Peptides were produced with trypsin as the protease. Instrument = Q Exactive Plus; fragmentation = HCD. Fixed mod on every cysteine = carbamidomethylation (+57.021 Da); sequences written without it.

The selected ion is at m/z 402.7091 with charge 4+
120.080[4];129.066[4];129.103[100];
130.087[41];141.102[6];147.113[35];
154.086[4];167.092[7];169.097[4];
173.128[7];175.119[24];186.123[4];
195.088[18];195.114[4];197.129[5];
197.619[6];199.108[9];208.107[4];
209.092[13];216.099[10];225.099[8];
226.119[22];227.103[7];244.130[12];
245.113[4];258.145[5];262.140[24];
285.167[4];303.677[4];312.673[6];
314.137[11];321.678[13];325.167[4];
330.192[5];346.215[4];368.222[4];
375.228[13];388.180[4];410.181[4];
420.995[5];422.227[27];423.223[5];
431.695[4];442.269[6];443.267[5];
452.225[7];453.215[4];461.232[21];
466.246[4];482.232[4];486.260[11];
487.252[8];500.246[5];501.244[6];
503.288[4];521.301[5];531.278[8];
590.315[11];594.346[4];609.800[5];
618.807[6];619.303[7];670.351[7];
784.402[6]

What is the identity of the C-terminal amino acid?
Lysine [K].

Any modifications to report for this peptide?
No, there is none to report.

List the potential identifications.
KDKDSIHGHSQLDK
Chance of being right: 99%

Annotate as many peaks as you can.
y1-H2O at 129.103, y1-NH3 at 130.087, y1 at 147.113, b2-H2O at 226.119, b2-NH3 at 227.103, b2 at 244.130, y2-NH3 at 245.113, y2 at 262.140, y3 at 375.228, internal-GHSQ at 410.181, y8-H2O++ at 452.225, y8++ at 461.232, y4-NH3 at 486.260, b4 at 487.252, b9-NH3++ at 501.244, y4 at 503.288, y5 at 590.315, y11-H2O++ at 609.800, y11++ at 618.807, y11++ isotope at 619.303, y7 at 784.402

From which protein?
OTU domain-containing protein 4 (OTUD4, Q01804), residues 513 to 526.